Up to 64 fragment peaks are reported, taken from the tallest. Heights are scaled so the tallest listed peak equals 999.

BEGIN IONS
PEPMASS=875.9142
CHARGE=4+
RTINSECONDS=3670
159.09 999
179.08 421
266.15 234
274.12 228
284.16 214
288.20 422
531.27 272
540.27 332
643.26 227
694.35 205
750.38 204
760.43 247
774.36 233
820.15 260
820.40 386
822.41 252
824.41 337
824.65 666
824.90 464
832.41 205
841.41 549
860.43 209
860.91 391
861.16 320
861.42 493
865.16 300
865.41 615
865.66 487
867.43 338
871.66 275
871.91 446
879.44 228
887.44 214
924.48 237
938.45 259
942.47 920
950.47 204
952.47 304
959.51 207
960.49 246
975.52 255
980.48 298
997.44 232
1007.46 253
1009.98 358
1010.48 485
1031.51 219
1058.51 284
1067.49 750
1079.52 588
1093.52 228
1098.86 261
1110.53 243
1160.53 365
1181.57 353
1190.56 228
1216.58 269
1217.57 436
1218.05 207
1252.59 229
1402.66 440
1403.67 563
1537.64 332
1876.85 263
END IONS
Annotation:
159.09: W immonium
266.15: y4 2+
288.20: y2
531.27: y8-H2O 2+
540.27: y8 2+
694.35: y5
822.41: y12 2+
824.41: y6-NH3
841.41: y6
867.43: b7
871.66: parent-NH3 4+
871.91: parent-NH3 4+ M+1
942.47: y7
952.47: y14 2+
1009.98: y15 2+
1010.48: y15 2+ M+1
1067.49: y16 2+
1079.52: y8
1160.53: y17 2+
1181.57: b10
1216.58: y9
1217.57: y18 2+
1402.66: y10
1403.67: y10 M+1
Proposed peptide: [+57.0215]-YPIEHGIVTNWDDMEKIWHHTFYNELR, probability 30%; or YPIEH[+57.0215]GIVTNWDDMEKIWHHTFYNELR, probability 25%; or YPIE[+57.0215]HGIVTNWDDMEKIWHHTFYNELR, probability 15%; or anything else, probability 30%
The doubt is over which residue is modified.

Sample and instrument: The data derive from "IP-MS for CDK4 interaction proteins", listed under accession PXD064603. Origin (species): Homo sapiens. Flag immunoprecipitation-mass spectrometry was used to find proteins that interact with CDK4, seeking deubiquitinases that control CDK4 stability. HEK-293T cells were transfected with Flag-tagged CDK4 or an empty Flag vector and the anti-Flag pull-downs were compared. Sample details: strain: HEK-293T; material: cells; genotype: Flag empty vector; treatment: anti-Flag immunoprecipitation; time: 48 h after transfection; extract: Flag M2-agarose pull-down, SDS-PAGE. Digestion enzyme: trypsin. For these measurements the instrument was Orbitrap Fusion Lumos and fragmentation was done by HCD.